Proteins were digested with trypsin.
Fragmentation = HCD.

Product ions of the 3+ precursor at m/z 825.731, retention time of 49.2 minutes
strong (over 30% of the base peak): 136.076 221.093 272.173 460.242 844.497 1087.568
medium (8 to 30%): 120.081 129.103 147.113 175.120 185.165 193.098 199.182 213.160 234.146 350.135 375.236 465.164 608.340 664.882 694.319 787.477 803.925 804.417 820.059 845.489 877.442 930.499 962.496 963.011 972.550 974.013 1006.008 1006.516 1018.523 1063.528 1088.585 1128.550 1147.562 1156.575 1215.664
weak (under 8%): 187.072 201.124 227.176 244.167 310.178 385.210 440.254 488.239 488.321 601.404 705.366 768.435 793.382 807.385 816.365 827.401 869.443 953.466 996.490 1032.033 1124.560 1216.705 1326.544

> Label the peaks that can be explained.
175.120 -> y1+ +R, 375.236 -> y3+ +SL, 488.321 -> y4+ +L, 601.404 -> y5+ +L, 787.477 -> y7+ +GE, 844.497 -> y8+ +G, 972.550 -> y9+ +Q, 1087.568 -> y10+ +D, 1215.664 -> y11+ +K, 608.340 -> y11++, 664.882 -> y12++ +L, 803.925 -> y14++ +YD, 877.442 -> y15++ +M[Oxidation], 962.496 -> y17++ +GL, 1006.008 -> y18++ +S, 1063.528 -> y19++ +D, 1156.575 -> y21++ +GE, 221.093 -> b2+ +YG, 350.135 -> b3+ +E, 465.164 -> b4+ +D, 930.499 -> y17-CH4SO++, 974.013 -> y18-CH4SO++, 1124.560 -> y21-CH4SO++, 1147.562 -> y21-H2O++, 193.098 -> a2+, 820.059 -> precursor-NH3+++, 187.072 -> int. GE, 199.182 -> int. LL-CO, 201.124 -> int. LS, 227.176 -> int. LL, 136.076 -> imm. Y, 1006.516 -> y18++ isotope

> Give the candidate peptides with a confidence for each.
YGEDSGLM[Oxidation]YDLKDQGGELLSLR 99%

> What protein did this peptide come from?
Histidine--tRNA ligase, mitochondrial (HARS2, P49590), residues 108 to 129.